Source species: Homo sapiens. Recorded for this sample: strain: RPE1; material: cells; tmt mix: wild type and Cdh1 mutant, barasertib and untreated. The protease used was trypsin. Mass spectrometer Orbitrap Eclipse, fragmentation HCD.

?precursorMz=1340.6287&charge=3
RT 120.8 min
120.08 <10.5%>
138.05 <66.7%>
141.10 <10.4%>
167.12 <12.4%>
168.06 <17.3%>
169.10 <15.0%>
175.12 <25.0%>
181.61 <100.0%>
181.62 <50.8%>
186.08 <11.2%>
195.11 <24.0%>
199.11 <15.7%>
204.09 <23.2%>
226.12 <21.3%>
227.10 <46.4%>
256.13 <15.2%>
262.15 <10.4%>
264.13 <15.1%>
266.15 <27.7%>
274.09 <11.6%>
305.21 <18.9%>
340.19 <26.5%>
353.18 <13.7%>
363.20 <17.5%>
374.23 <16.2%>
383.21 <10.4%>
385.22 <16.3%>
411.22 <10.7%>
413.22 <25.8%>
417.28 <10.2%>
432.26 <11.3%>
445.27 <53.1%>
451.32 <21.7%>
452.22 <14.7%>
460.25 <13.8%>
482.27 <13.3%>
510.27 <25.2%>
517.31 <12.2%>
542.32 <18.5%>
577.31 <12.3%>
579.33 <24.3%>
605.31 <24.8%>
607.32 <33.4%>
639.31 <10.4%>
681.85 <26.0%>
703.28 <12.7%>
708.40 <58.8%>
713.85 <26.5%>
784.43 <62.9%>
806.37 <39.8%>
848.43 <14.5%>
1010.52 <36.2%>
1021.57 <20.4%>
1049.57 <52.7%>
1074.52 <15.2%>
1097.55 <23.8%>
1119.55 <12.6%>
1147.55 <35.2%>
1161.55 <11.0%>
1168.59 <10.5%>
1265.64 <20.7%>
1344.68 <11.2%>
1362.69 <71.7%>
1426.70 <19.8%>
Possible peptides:
- (tmtpro)-S(ph)APPS(ph)PPFPPPPAFPELAAC(cam)TPPASPEPM(ox)SALASR (90%)
Chemical formula: C169[13C]7H270N40[15N]2O57P2S2
Mass error: +0.8 ppm
Cleavages seen: 7 of 34
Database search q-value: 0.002
Source protein: Palladin (PALLD, Q8WX93)
Location: 684-718
Annotated peaks: 1362.69: y14-CH4SO, 784.43: y8-CH4SO, 445.27: b2-H3PO4, 806.37: b5-H3PO4, 1010.52: y10-CH4SO, 1147.55: b8-H3PO4, 713.85: y14++, 681.85: y14-CH4SO++, 175.12: y1, 1097.55: y11-CH4SO, 1265.64: y13-CH4SO, 1426.70: y14, 305.21: tag ion, 542.32: b3-H3PO4, 1074.52: y10, 848.43: y8, 517.31: y5, 1161.55: y11, 120.08: immonium F, 1168.59: y12-CH4SO, 262.15: y2